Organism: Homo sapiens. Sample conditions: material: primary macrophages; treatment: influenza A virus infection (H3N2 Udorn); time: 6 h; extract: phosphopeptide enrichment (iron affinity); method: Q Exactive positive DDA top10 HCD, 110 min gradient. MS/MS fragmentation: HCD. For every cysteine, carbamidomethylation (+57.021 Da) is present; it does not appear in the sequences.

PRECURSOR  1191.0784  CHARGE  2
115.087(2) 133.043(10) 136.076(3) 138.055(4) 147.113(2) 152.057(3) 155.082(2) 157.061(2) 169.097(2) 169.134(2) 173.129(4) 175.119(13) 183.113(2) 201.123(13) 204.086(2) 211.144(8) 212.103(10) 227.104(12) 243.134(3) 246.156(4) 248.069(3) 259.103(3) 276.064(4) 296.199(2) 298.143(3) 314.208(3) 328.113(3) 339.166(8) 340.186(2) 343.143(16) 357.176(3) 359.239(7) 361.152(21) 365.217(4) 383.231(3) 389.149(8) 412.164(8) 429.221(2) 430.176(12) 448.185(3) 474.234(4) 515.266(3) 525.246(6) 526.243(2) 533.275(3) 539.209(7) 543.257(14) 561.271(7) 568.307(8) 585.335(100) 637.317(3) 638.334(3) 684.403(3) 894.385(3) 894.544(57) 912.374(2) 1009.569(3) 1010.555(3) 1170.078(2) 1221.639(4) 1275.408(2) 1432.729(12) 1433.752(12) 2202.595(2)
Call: SICSLLCDPNPDDPLVPEIAR
Posterior probability: 99%
Mods: only the fixed ones; Chemical formula: C101H165N27O35S2; Intensity explained: 79%; Cleavages seen: 13 of 20; Observed mass: 2380.142 Da; Order taken from the database: S1-I2, L6-D8, P9-N10, P11-D12, P14-L15, P17-E18
Fragment ions:
* 133.043 = immonium C(cam)
* 173.129 = a2
* 175.119 = y1
* 183.113 = b2-H2O
* 201.123 = b2
* 211.144 = internal-PL
* 212.103 = internal-PN
* 227.104 = internal-PE
* 243.134 = internal-EI
* 246.156 = y2
* 248.069 = internal-CS
* 276.064 = internal-CD
* 296.199 = internal-SLL-H2O
* 314.208 = internal-SLL
* 328.113 = internal-PDD
* 340.186 = internal-PEI
* 343.143 = b3-H2O
* 359.239 = y3
* 361.152 = b3
* 389.149 = internal-LCD
* 430.176 = b4-H2O
* 448.185 = b4
* 474.234 = internal-ICSL
* 533.275 = a5
* 539.209 = internal-PNPDD
* 543.257 = b5-H2O
* 561.271 = b5
* 568.307 = y5-NH3
* 585.335 = y5
* 637.317 = internal-PDDPLV
* 684.403 = y6
* 894.544 = y8
* 1009.569 = y9
* 1221.639 = y11
* 1432.729 = y13